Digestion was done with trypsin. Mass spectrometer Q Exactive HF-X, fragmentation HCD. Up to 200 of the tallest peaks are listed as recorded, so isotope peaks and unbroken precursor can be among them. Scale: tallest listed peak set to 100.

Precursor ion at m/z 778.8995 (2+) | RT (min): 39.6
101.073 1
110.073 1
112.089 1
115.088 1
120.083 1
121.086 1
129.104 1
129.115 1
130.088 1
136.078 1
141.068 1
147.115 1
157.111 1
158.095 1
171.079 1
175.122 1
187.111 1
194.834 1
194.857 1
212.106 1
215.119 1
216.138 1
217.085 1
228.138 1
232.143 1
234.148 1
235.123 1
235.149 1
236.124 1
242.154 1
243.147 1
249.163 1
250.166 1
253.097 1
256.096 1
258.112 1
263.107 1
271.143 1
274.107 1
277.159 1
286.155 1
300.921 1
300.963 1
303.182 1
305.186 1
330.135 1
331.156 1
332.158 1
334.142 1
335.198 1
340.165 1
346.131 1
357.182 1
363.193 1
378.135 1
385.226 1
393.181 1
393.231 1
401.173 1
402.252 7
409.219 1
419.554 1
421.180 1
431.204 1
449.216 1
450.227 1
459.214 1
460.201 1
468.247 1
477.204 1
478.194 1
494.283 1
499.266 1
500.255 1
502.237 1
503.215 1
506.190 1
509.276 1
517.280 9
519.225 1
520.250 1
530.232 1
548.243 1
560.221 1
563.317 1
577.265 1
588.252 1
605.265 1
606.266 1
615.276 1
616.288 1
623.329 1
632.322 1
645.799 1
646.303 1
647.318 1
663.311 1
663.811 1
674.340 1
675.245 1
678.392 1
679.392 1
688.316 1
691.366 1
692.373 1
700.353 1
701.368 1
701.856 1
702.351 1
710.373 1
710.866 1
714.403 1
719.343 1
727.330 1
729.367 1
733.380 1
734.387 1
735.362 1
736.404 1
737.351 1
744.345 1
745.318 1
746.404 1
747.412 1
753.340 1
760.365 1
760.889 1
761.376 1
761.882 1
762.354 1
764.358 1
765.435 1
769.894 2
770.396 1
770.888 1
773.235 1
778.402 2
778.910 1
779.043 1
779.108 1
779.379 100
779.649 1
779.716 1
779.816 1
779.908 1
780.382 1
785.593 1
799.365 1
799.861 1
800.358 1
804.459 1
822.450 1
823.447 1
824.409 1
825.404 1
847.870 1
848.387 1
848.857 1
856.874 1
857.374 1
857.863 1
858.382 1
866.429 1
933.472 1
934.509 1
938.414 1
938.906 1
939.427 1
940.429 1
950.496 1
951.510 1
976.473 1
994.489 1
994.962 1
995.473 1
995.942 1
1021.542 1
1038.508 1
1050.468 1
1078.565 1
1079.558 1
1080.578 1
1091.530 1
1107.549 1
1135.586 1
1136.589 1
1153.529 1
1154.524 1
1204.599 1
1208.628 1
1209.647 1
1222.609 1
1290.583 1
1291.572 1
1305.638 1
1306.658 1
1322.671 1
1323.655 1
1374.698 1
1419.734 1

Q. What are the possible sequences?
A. HPNQEFIQIDTSK
Confidence: confident, 99%

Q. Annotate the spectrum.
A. immonium Q = 101.073 | immonium H = 110.073 | immonium F = 120.083 | immonium F isotope = 121.086 | y(1)-18 = 129.104 | y(1)-17 = 130.088 | y(1) = 147.115 | y(2)-18 = 216.138 | y(2) = 234.148 | b(2) = 235.123 | y(2) isotope = 235.149 | b(2) isotope = 236.124 | b(3)-18 = 331.156 | b(3)-18 isotope = 332.158 | y(3) = 335.198 | y(4) = 450.227 | b(4)-18 = 459.214 | b(4)-17 = 460.201 | y(5) = 563.317 | y(6)-17 = 674.340 | y(6) = 691.366 | y(6) isotope = 692.373 | y(12)-18^2 = 701.368 | y(12)-17^2 = 701.856 | y(12)-17^2 isotope = 702.351 | y(12)^2 = 710.373 | b(6) = 753.340 | precursor-18^2 = 769.894 | precursor-18^2 isotope = 770.396 | y(7) = 804.459 | b(7) = 866.429 | y(8)-17 = 934.509 | b(8)-18 = 976.473 | b(8) = 994.489 | y(9) = 1080.578 | b(10)-18 = 1204.599 | y(10) = 1208.628 | b(10) = 1222.609 | b(11)-18 = 1305.638 | y(11) = 1322.671 | b(11) = 1323.655 | y(12) = 1419.734
Apparently also in the isolation window: GTDFGGAQGSPIYASK/2 at m/z 778.38, with b(3) = 274.107 | y(3) = 305.186 | b(4) = 421.180 | b(7) = 606.266 | y(6) = 678.392 | y(8) = 822.450 | y(10) = 1021.542 | y(11) = 1078.565 | y(12) = 1135.586